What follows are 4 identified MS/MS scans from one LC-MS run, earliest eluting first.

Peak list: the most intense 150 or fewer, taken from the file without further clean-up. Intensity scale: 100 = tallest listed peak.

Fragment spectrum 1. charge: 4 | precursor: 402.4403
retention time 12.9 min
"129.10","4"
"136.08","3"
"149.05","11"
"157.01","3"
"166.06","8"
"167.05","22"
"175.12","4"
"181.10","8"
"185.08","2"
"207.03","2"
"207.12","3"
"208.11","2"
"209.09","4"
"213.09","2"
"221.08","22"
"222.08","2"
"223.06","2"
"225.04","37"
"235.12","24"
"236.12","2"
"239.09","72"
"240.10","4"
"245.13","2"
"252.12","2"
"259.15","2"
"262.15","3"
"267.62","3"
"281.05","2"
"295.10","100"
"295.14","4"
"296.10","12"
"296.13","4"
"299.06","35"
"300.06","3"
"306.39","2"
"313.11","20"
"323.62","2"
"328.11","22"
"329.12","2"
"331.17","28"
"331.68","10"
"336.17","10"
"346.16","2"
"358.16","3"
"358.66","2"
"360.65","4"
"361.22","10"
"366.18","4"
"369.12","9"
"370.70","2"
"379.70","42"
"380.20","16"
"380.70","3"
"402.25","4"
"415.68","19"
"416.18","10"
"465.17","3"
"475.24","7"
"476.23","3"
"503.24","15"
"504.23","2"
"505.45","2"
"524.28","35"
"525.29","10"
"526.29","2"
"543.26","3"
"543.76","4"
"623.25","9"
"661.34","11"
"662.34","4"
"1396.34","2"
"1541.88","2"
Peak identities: y1 +R at 175.12, y2 +S at 262.15, y3 +V at 361.22, y4 +Y at 524.28, y5 +H at 661.34, y5 2+ at 331.17, y6 2+ +P at 379.70, y9 2+ +PDD at 543.26, y2-NH3 at 245.13, y6-H2O 2+ at 370.70, b2-H2O at 208.11, b2-NH3 at 209.09, b3-H2O at 295.14, b4-H2O at 366.18, b5-H2O at 503.24, b5-H2O 2+ at 252.12, b7-H2O 2+ at 358.16, b8-H2O 2+ at 415.68, internal-SAH at 296.13, internal-PDD at 328.11, internal-HPDD at 465.17, Imm-Y at 136.08, y5 2+ 13C at 331.68, b7-H2O 2+ 13C at 358.66, y6 2+ 13C at 380.20, y6 2+ 13C2 at 380.70, b8-H2O 2+ 13C at 416.18, y4 13C at 525.29, y4 13C2 at 526.29, y9 2+ 13C at 543.76, y5 13C at 662.34
Peptide: QPSAHPDDPHYVSR with an M+1 precursor - 0.99
Chemical formula: C69H100N22O23
Calculated mass: 1604.7332 Da
Share of listed intensity explained: 38%
Neutral mass: 1605.732 Da (M+1 peak)
Residues whose order the peaks leave open: Q1-H5, P6-D8

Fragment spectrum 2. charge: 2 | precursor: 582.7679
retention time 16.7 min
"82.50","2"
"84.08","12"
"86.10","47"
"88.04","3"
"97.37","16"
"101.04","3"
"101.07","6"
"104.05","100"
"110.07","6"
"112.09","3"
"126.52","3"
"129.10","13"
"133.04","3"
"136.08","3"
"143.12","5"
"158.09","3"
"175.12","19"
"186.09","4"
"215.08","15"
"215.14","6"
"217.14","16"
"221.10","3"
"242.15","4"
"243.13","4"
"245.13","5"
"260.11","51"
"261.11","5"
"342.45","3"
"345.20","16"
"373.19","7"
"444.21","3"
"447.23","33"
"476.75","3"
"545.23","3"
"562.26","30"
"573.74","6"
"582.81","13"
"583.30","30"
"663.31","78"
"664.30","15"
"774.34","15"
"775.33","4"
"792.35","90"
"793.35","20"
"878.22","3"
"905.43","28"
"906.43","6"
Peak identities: y1 +R at 175.12, y4 +GQS at 447.23, y5 +N[Deamidated] at 562.26, y6 +T at 663.31, y7 +E at 792.35, y8 +I at 905.43, b3 +AGM at 260.11, b4 +I at 373.19, b8 at 775.33, y1-NH3 at 158.09, y5-NH3 at 545.23, y7-H2O at 774.34, y8-H2O 2+ at 444.21, a2 at 101.07, a4 at 345.20, internal-GQ at 186.09, internal-IE-CO at 215.14, internal-MI-CO at 217.14, internal-IE at 243.13, internal-MI at 245.13, Imm-L/I at 86.10, Imm-M at 104.05, Imm-R-NH3 at 112.09, b3 13C at 261.11, y6 13C at 664.30, y7 13C at 793.35, y8 13C at 906.43
Peptide: AGMIETN[Deamidated]GQSR - 0.99
Chemical formula: C45H77N15O19S
Calculated mass: 1163.5241 Da
Share of listed intensity explained: 81%
Neutral mass: 1163.521 Da
Residues whose order the peaks leave open: A1-M3, Q9-S10

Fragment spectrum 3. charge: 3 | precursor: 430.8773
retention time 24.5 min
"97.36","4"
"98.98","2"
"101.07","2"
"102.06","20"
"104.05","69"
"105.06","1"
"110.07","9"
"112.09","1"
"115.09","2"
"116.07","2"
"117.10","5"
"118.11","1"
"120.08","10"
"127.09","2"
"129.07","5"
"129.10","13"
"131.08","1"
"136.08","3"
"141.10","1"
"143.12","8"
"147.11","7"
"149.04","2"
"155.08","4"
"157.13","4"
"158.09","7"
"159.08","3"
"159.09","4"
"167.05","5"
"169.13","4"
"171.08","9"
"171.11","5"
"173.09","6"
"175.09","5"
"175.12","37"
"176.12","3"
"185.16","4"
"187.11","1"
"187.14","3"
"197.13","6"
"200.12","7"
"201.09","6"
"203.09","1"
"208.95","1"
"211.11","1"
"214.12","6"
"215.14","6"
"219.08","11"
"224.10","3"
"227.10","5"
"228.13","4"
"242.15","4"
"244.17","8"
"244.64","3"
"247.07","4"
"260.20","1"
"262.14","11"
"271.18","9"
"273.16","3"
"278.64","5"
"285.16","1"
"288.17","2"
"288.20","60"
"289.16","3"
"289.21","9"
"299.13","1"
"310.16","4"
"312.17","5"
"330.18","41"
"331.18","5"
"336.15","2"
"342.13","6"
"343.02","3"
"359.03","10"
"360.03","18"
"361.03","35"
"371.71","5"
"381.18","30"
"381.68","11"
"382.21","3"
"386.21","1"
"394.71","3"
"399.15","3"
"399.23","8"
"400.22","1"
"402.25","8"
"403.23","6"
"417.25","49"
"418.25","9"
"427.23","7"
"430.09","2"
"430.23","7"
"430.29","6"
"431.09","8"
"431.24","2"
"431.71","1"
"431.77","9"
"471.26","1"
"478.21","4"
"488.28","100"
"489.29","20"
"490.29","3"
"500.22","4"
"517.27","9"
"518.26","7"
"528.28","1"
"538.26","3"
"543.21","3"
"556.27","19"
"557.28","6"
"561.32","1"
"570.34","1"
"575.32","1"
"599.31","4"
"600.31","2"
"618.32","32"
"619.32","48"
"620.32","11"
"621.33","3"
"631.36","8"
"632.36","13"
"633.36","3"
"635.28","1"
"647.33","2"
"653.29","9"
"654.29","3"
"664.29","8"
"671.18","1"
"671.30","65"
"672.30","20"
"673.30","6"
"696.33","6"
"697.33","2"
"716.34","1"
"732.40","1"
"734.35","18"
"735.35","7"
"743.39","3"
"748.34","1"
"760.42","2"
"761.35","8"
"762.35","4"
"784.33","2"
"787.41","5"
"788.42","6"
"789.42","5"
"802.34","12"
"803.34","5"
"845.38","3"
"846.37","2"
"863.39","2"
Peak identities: y1 +R at 175.12, y2 +I at 288.20, y3 +E at 417.25, y4 +A at 488.28, y4 2+ at 244.64, y5 +M at 619.32, y5 2+ at 310.16, y6 +D at 734.35, y7 +E at 863.39, b3 +KGS at 273.16, b4 +G at 330.18, b5 +P at 427.23, b5 2+ at 214.12, b6 +E at 556.27, b6 2+ at 278.64, b7 +D at 671.30, b7 2+ at 336.15, b8 +M at 802.34, y1-NH3 at 158.09, y2-NH3 at 271.18, y3-H2O at 399.23, y3-NH3 at 400.22, y3-H2O 2+ at 200.12, y4-NH3 at 471.26, y6-H2O at 716.34, y7-H2O at 845.38, b4-H2O at 312.17, b6-H2O at 538.26, b7-H2O at 653.29, b8-H2O at 784.33, a6 at 528.28, internal-GP-CO at 127.09, internal-GP at 155.08, internal-AE-CO at 173.09, internal-MA-CO at 175.09, internal-AE at 201.09, internal-MA at 203.09, internal-DM-CO at 219.08, internal-PE at 227.10, internal-DM at 247.07, internal-GSGP at 299.13, internal-PED at 342.13, internal-GPED at 399.15, Imm-E at 102.06, Imm-M at 104.05, Imm-R-NH3 at 112.09, Imm-M 13C at 105.06, y1 13C at 176.12, y2 13C at 289.21, b4 13C at 331.18, y3 13C at 418.25, y4 13C at 489.29, y4 13C2 at 490.29, b6 13C at 557.28, y5 13C at 620.32, y5 13C2 at 621.33, b7 13C at 672.30, b7 13C2 at 673.30, y6 13C at 735.35, b8 13C at 803.34
Peptide: KGSGPEDMAEIR with an M+1 precursor - 0.99
Chemical formula: C52H88N16O20S
Calculated mass: 1288.6082 Da
Share of listed intensity explained: 62%
Neutral mass: 1289.610 Da (M+1 peak)
Residues whose order the peaks leave open: K1-S3

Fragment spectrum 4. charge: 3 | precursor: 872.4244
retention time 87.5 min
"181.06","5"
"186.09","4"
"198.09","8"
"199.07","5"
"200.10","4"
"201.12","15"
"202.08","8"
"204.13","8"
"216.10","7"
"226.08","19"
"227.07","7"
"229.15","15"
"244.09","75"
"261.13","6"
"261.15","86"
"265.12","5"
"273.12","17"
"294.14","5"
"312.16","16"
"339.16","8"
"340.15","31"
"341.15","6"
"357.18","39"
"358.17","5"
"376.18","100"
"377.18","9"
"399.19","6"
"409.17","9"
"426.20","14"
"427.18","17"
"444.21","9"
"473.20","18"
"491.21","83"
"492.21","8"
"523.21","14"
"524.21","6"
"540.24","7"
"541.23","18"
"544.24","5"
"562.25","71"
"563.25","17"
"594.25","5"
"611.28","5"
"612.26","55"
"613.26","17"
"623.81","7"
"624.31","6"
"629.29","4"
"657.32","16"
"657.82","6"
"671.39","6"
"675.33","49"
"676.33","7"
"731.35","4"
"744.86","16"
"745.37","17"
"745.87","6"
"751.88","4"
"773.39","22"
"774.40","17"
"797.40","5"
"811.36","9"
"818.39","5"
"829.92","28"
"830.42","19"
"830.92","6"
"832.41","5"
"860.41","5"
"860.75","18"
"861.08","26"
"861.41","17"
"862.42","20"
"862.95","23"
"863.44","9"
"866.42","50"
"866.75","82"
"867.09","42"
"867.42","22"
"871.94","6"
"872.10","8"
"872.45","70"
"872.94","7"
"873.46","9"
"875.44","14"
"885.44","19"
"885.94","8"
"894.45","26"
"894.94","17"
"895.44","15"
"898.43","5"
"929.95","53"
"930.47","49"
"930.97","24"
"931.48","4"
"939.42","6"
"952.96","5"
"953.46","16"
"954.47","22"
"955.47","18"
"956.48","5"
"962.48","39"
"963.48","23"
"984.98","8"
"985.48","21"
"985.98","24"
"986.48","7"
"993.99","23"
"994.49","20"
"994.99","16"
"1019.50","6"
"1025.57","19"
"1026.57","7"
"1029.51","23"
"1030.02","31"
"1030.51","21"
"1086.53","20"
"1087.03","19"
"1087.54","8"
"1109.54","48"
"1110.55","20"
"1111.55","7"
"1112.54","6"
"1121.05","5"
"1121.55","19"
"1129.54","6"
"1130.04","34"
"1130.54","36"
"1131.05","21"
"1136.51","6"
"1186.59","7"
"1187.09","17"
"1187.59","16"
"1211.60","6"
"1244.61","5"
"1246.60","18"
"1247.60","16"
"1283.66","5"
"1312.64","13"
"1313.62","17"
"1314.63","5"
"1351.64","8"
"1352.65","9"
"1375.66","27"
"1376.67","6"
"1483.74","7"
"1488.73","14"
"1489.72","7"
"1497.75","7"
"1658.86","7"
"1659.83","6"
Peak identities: y2 +GK at 204.13, y3 +G at 261.15, y4 +N[Deamidated] at 376.18, y5 +D at 491.21, y6 +A at 562.25, y7 +I at 675.33, y9 +TV at 875.44, y10 +S at 962.48, y11 +F at 1109.54, y12 +H at 1246.60, y12 2+ at 623.81, y13 +E at 1375.66, y14 +I at 1488.73, y14 2+ at 744.86, y16 +GL at 1658.86, y16 2+ at 829.92, y17 2+ +E at 894.45, y18 2+ +A at 929.95, y19 2+ +Q at 993.99, y20 2+ +A at 1029.51, y21 2+ +N at 1086.53, y22 2+ +S at 1130.04, y23 2+ +L at 1186.59, b2 +QD at 244.09, b3 +L at 357.18, b4 +S at 444.21, b6 +NA at 629.29, y4-H2O at 358.17, y5-H2O at 473.20, y6-H2O at 544.24, y6-NH3 2+ at 273.12, y7-H2O at 657.32, y17-H2O 2+ at 885.44, y19-H2O 2+ at 984.98, y19-NH3 2+ at 985.48, y22-H2O 2+ at 1121.05, y22-NH3 2+ at 1121.55, b2-H2O at 226.08, b2-NH3 at 227.07, b3-H2O at 339.16, b3-NH3 at 340.15, b4-H2O at 426.20, b4-NH3 at 427.18, b5-H2O at 540.24, b5-NH3 at 541.23, b6-H2O at 611.28, b6-NH3 at 612.26, b8-NH3 at 811.36, b9-H2O at 939.42, b13-H2O at 1351.64, b15-H2O 2+ at 818.39, a2 at 216.10, prec-H2O 3+ at 866.42, internal-NA at 186.09, internal-AQ at 200.10, internal-LS at 201.12, internal-SN at 202.08, b3-NH3 13C at 341.15, y4 13C at 377.18, y5 13C at 492.21, y6 13C at 563.25, b6-NH3 13C at 613.26, y12 2+ 13C at 624.31, y7 13C at 676.33, y14 2+ 13C at 745.37, y14 2+ 13C2 at 745.87, y16 2+ 13C at 830.42, y16 2+ 13C2 at 830.92, prec-H2O 3+ 13C at 866.75, prec-H2O 3+ 13C2 at 867.09, prec-H2O 3+ 13C3 at 867.42, y17-H2O 2+ 13C at 885.94, y17 2+ 13C at 894.94, y17 2+ 13C2 at 895.44, y10 13C at 963.48, y19-NH3 2+ 13C at 985.98, y19-NH3 2+ 13C2 at 986.48, y19 2+ 13C at 994.49, y19 2+ 13C2 at 994.99, y20 2+ 13C at 1030.02, y21 2+ 13C at 1087.03, y21 2+ 13C2 at 1087.54, y11 13C at 1110.55, y11 13C2 at 1111.55, y11 13C3 at 1112.54, y22 2+ 13C at 1130.54, y22 2+ 13C2 at 1131.05, y23 2+ 13C at 1187.09, y23 2+ 13C2 at 1187.59, y12 13C at 1247.60, b13-H2O 13C at 1352.65, y13 13C at 1376.67
Peptide: QDLSNAQAEGLIEHFSTVIADN[Deamidated]GGK - 0.99
Chemical formula: C111H175N31O42
Calculated mass: 2614.2511 Da
Share of listed intensity explained: 74%
Neutral mass: 2614.251 Da
Residues whose order the peaks leave open: Q1-D2, G10-L11, T17-V18, G24-K25

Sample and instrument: The biological source of the sample is Paracoccus denitrificans SD1. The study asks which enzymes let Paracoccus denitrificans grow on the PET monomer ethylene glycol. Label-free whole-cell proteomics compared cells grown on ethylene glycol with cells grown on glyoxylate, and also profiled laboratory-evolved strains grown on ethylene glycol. Sample details: material: cells. Digest: trypsin. Fragmentation: HCD; instrument: Orbitrap Exploris 480.